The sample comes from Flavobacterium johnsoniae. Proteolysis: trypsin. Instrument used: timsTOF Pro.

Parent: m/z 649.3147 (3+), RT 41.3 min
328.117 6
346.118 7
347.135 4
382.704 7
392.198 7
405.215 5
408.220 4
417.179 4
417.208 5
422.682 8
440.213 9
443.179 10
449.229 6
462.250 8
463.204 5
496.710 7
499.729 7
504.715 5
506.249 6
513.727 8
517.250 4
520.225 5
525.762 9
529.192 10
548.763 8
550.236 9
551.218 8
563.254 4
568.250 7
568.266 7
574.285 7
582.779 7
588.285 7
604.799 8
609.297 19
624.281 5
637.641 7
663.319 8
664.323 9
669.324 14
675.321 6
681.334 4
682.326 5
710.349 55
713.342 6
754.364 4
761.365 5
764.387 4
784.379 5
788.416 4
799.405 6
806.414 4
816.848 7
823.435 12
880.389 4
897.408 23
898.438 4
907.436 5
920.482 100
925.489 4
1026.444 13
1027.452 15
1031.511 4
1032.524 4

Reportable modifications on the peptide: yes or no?
No, there is none to report.

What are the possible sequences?
NHQTSITDEPLTSNNFK
Estimated confidence: 99%

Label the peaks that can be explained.
408.22 (y3), 609.30 (y5), 710.35 (y6), 823.44 (y7), 920.48 (y8), 582.78 (y10(2+)), 568.25 (b5), 681.33 (b6), 897.41 (b8), 1026.44 (b9), 513.73 (b9(2+)), 669.32 (b12(2+)), 806.41 (y7-NH3), 1031.51 (y9-H2O), 907.44 (y16-H2O(2+)), 463.20 (b4-H2O), 550.24 (b5-H2O), 551.22 (b5-NH3), 663.32 (b6-H2O), 880.39 (b8-NH3), 504.72 (b9-H2O(2+)), 443.18 (int. TDEP), 1027.45 (b9 13C), 1032.52 (y9-H2O 13C)

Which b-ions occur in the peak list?
b5, b6, b8, b9 and b12.

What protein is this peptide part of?
TonB-dependent receptor (BKM63_08565, A0A1J7CTD2), residues 222 to 238 (shared; other genes: 2).